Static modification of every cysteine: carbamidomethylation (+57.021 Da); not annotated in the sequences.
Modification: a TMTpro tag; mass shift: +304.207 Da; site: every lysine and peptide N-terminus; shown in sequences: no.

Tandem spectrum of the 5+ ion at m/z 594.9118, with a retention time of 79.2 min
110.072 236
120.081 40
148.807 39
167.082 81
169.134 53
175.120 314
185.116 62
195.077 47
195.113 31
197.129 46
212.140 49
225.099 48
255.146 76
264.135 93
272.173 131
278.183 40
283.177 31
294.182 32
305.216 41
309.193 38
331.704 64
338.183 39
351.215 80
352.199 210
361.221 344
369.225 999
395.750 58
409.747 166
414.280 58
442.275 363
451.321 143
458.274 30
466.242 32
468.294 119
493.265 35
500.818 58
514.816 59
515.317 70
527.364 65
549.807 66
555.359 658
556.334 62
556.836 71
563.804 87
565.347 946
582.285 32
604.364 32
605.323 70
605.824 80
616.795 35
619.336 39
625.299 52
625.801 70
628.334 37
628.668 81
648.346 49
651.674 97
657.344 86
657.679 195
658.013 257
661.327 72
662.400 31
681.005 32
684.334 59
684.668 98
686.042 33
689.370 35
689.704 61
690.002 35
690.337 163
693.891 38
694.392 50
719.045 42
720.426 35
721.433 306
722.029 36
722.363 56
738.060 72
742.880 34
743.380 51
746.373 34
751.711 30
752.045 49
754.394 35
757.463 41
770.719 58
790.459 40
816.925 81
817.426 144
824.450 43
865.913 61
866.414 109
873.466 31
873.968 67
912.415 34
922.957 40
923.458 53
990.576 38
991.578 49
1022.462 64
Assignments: 175.120: y1, 272.173: y2, 369.225: y3, 185.116: y3^2, 468.294: y4, 565.347: y5, 283.177: y5^2, 662.400: y6, 331.704: y6^2, 790.459: y8, 990.576: y10, 442.275: b1, 555.359: b2, 278.183: b2^2, 563.804: b7^2, 742.880: b10^2, 865.913: b12^2, 690.002: b15^3, 255.146: y2-17, 351.215: y3-18, 352.199: y3-17, 721.433: b4-98, 361.221: b4-98^2, 409.747: b5-98^2, 458.274: b6-98^2, 514.816: b7-98^2, 605.323: b8-18^2, 693.891: b10-98^2, 816.925: b12-98^2, 873.466: b13-98^2, 414.280: a1, 527.364: a2, 169.134: internal PV-28, 195.113: internal PP, 197.129: internal PV, 225.099: internal HS, 294.182: internal PPV, 338.183: internal LHS, 110.072: Imm-H, 305.216: tag ion, 515.317: b7-98^2+i, 605.824: b8-18^2+i, 694.392: b10-98^2+i, 743.380: b10^2+i, 817.426: b12-98^2+i, 866.414: b12^2+i
ID: HLPS(ph)PPLTQEMDLHSIAGPPVPPR
Reliability: near certain
PTMs: phosphorylation on S4 | Elemental formula: C124[13C]7H210N33[15N]2O39PS | Mass error: +2.3 ppm | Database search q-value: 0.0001 | Protein's organism: Mus musculus | Neutral mass: 2969.523 Da | Residues the ladder does not order: P3-L7, T8-E10, M11-D12, L13-H14, A17-G18

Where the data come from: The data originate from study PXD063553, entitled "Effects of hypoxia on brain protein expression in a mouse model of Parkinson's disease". Taxon: Mus musculus. The sample: strain: C57BL/6J; material: substantia nigra; extract: phosphopeptide enrichment (Fe-NTA); method: TMTpro multiplex, Orbitrap LC-MS/MS; mixed conditions: alpha-synuclein monomer or preformed fibril injection, normoxia (21% oxygen) or hypoxia (11% oxygen). Enzyme used for proteolysis: trypsin. Tandem mass spectra were obtained by HCD.